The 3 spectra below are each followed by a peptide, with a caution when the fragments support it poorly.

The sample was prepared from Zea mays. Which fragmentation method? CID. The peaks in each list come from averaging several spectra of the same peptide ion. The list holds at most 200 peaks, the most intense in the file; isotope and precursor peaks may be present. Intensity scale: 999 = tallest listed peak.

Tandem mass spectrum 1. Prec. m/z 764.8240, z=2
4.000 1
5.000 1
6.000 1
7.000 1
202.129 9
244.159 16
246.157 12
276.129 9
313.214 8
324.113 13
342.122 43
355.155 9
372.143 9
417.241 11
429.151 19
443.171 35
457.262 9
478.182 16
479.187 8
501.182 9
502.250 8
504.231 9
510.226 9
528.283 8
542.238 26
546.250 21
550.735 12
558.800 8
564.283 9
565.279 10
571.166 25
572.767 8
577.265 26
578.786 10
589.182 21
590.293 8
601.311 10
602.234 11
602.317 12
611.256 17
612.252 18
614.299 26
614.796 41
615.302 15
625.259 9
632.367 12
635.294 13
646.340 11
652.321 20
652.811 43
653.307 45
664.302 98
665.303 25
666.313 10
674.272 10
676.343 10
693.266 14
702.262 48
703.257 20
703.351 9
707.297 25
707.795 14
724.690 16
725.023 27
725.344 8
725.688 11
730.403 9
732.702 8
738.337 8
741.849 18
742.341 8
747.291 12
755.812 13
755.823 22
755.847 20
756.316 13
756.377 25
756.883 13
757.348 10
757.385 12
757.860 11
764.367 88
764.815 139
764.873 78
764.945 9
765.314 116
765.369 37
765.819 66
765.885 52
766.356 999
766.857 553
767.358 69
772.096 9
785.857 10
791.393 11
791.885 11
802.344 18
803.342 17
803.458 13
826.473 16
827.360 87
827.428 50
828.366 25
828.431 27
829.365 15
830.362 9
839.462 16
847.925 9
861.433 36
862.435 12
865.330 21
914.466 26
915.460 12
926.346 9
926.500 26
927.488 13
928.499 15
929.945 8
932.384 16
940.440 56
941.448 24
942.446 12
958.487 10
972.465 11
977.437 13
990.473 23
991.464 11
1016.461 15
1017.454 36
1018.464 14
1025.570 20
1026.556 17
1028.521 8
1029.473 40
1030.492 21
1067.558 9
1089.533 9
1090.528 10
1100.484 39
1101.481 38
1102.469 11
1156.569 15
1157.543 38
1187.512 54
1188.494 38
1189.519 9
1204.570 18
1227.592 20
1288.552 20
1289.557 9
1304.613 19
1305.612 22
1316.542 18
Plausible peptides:
  DPESC(cam)LYSC(cam)LER | almost certain, 99%
Mods: carbamidomethylation on C5 and carbamidomethylation on C9
Formula: C62H97N17O24S2
Peak assignments:
324.113 b_3-18
342.122 b_3
417.241 y_3
429.151 b_4
542.238 y_8-17^2+
550.735 y_8^2+
571.166 b_5-18
577.265 y_4
589.182 b_5
664.302 y_5
665.303 y_5 iso1
666.313 y_5 iso2
674.272 a_6
702.262 b_6
703.257 b_6 iso1
707.297 y_11^2+
707.795 y_11^2+ iso1
755.823 p-18^2+
756.316 p-18^2+ iso1
764.815 p^2+
765.314 p^2+ iso1
765.819 p^2+ iso2
827.360 y_6
828.366 y_6 iso1
829.365 y_6 iso2
830.362 y_6 iso3
865.330 b_7
940.440 y_7
941.448 y_7 iso1
942.446 y_7 iso2
1100.484 y_8
1101.481 y_8 iso1
1102.469 y_8 iso2
1187.512 y_9
1316.542 y_10

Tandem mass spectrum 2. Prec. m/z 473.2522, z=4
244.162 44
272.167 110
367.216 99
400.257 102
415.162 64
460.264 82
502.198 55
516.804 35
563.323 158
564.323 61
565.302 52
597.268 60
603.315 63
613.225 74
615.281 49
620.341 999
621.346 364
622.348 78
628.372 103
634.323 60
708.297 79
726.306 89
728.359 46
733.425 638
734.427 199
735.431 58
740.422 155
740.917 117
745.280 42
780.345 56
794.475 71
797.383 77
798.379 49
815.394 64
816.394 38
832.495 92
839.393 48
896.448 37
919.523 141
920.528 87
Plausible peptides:
  DQYNHSILSVIGYKPR | almost certain, 99%
Mods: none
Formula: C85H132N24O25
Peak assignments:
272.167 y_2
367.216 y_6^2+
400.257 y_3
415.162 YNH internal
460.264 y_8^2+
502.198 YNHS internal
516.804 y_9^2+
563.323 y_4
564.323 y_4 iso1
603.315 y_5-17
620.341 y_5
621.346 y_5 iso1
622.348 y_5 iso2
733.425 y_6
734.427 y_6 iso1
735.431 y_6 iso2
745.280 b_6
832.495 y_7
919.523 y_8
920.528 y_8 iso1

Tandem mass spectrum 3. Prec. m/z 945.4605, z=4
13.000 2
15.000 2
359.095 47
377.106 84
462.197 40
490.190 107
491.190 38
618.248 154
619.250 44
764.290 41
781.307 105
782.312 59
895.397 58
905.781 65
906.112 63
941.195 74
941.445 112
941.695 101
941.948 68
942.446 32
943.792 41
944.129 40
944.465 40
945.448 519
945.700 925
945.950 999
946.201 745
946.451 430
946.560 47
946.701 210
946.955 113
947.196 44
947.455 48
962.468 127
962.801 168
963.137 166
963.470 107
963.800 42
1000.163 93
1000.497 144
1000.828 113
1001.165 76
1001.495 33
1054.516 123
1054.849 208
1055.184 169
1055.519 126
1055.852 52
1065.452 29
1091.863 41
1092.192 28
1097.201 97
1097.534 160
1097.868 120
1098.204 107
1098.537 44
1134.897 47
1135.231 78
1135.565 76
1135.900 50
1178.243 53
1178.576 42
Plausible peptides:
  C(cam)SELQYLGNPITNHVQSAEQHNQDVNSLGLVSAR | about even, 60%
Peak assignments:
359.095 b_3-18
377.106 b_3
462.197 a_4
490.190 b_4
491.190 b_4 iso1
618.248 b_5
619.250 b_5 iso1
781.307 b_6
782.312 b_6 iso1
941.195 p-17^4+
941.445 p-17^4+ iso1
941.695 p-17^4+ iso2
941.948 p-17^4+ iso3
945.448 p^4+
945.700 p^4+ iso1
945.950 p^4+ iso2
946.201 p^4+ iso3
962.468 y_27^3+
962.801 y_27^3+ iso1
963.137 y_27^3+ iso2
963.470 y_27^3+ iso3
1000.163 y_28^3+
1000.497 y_28^3+ iso1
1000.828 y_28^3+ iso2
1001.165 y_28^3+ iso3
1054.516 y_29^3+
1054.849 y_29^3+ iso1
1055.184 y_29^3+ iso2
1055.519 y_29^3+ iso3
1065.452 b_9
1097.201 y_30^3+
1097.534 y_30^3+ iso1
1097.868 y_30^3+ iso2
1098.204 y_30^3+ iso3
1134.897 y_31^3+
1135.231 y_31^3+ iso1
1135.565 y_31^3+ iso2
1135.900 y_31^3+ iso3